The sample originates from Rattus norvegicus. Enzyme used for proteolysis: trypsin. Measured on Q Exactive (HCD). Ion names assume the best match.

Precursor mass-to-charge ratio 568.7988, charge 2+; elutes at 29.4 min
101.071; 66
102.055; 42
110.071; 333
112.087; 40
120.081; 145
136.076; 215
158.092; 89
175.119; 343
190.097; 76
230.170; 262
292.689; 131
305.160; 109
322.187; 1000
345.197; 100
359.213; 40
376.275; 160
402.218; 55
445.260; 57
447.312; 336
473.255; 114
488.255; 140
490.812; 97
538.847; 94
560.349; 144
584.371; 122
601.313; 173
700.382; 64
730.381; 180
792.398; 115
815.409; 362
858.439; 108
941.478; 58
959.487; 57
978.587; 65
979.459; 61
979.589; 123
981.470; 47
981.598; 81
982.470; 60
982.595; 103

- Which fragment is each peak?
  {"y1 +R": 175.12, "y2 +F": 322.19, "y7": 792.40, "b1 +(+229.16)-D": 345.20, "b2 +G": 402.22, "b3 +A": 473.26, "b4 +Q": 601.31, "b5 +V": 700.38, "b6 +D": 815.41, "y1-NH3": 158.09, "y2-NH3": 305.16, "a3": 445.26, "imm(Q)": 101.07, "imm(R-NH3)": 112.09, "imm(F)": 120.08, "intact tag": 230.17}

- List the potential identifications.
  (+229.16)-DGAQVDFR (0.99)

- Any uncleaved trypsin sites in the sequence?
  Missed sites: 0.